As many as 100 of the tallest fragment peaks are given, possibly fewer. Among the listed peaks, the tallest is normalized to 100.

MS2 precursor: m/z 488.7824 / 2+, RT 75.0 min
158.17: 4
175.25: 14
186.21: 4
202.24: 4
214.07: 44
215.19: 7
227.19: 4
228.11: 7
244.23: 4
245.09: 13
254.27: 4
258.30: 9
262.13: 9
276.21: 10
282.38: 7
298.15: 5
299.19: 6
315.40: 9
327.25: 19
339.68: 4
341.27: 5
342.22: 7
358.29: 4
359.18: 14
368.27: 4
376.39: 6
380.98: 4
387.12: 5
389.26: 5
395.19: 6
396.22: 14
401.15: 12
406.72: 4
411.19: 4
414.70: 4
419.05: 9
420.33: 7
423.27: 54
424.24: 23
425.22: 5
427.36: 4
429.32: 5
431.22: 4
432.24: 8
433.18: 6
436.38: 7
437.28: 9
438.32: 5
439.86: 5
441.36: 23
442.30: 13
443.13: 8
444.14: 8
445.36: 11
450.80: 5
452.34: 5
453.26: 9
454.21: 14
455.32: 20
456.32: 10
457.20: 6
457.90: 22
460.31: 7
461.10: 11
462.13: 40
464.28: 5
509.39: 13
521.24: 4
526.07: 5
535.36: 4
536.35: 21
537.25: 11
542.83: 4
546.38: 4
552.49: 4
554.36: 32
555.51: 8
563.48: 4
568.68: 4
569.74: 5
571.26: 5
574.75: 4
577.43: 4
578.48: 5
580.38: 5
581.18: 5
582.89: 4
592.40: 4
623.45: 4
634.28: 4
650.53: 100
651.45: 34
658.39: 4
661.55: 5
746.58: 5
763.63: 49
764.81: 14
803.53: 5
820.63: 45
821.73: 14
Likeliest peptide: [Carbamidomethyl]-VGINIFTR
Probability correct: 0.80
Measured neutral mass: 975.550 Da
Explained peaks: 175.25 [y1], 186.21 [a2], 214.07 [b2], 258.30 [y2-H2O], 276.21 [y2], 299.19 [a3], 327.25 [b3], 423.27 [y3], 441.36 [b4], 536.35 [y4], 554.36 [b5], 555.51 [b5 isotope], 650.53 [y5], 651.45 [y5 isotope], 763.63 [y6], 764.81 [y6 isotope], 820.63 [y7], 821.73 [y7 isotope]

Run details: Sample species: Gallus gallus. Recorded for this sample: strain: Lohmann Tradition laying hens; material: egg vitelline membrane; time: 0 days (freshly laid); treatment: none (freshly laid). Digestion enzyme: trypsin. Instrument: LTQ Orbitrap Velos. MS2 resolution: low (0.5 m/z tolerance).